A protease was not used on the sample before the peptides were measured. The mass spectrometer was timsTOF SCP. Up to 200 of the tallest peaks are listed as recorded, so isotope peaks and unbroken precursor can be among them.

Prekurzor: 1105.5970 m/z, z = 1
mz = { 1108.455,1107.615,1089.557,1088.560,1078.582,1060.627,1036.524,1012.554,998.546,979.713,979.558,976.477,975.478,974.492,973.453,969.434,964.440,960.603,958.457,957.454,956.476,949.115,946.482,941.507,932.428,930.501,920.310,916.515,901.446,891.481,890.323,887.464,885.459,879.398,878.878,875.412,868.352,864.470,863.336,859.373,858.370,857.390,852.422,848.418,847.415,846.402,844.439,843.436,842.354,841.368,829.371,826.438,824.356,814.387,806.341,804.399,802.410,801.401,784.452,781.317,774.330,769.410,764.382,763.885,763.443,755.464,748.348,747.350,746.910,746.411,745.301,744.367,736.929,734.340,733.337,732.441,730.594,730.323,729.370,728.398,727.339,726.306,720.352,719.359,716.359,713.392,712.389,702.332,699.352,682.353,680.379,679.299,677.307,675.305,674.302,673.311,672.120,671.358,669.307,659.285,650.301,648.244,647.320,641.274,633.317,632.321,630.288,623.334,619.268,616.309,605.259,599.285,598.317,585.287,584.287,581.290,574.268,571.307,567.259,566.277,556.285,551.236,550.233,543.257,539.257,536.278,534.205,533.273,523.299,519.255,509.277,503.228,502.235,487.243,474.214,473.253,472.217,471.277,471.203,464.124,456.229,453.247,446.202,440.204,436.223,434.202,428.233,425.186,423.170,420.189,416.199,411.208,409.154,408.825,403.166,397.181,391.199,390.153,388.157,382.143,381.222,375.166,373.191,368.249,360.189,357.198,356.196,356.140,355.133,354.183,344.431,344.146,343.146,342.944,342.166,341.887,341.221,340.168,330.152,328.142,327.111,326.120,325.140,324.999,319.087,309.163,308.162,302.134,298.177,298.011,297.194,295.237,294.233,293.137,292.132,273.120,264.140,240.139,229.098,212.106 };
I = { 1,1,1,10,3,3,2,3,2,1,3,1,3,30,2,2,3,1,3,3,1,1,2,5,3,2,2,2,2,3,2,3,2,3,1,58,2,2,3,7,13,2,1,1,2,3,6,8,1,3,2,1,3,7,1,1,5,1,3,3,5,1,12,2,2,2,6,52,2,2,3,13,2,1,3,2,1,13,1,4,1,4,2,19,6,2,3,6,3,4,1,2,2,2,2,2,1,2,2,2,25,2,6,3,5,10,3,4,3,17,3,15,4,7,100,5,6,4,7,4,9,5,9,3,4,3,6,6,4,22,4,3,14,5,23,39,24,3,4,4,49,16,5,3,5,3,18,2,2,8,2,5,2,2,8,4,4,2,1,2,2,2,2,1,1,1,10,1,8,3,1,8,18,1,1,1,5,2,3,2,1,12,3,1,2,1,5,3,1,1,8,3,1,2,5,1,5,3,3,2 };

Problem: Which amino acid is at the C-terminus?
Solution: L/I (leucine or isoleucine).

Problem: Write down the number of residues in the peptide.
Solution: Peptide length = 9 residues.

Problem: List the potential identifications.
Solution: MPNIQYQVI, 90%

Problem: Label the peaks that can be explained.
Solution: 584.287: b5 | 875.412: b7 | 747.350: b6 | 456.229: b4 | 974.492: b8 | 519.255: NIQY internal | 719.359: a6 | 428.233: a4 | 343.146: b3 | 616.309: PNIQY internal | 453.247: PNIQ internal | 744.367: PNIQYQ internal | 730.323: b6-NH3 | 858.370: b7-NH3 | 356.196: NIQ internal | 1088.560: parent-NH3 | 556.285: a5 | 420.189: QYQ internal | 344.146: b3 isotope | 585.287: b5 isotope | 567.259: b5-NH3 | 859.373: b7-NH3 isotope | 533.273: IQYQ internal | 748.348: b6 isotope | 341.221: y3-H2O | 566.277: b5-H2O | 391.199: YQV internal | 957.454: b8-NH3 | 958.457: b8-NH3 isotope | 229.098: b2 | 746.411: y6-NH3 | 857.390: b7-H2O | 720.352: a6 isotope | 847.415: a7 | 946.482: a8 | 763.443: y6 | 357.198: NIQ internal isotope | 956.476: b8-H2O | 848.418: a7 isotope | 1089.557: parent-NH3 isotope

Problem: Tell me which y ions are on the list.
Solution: y6.

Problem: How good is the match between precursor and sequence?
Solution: m/z (calc) = 1105.5710; error = +23.5 ppm.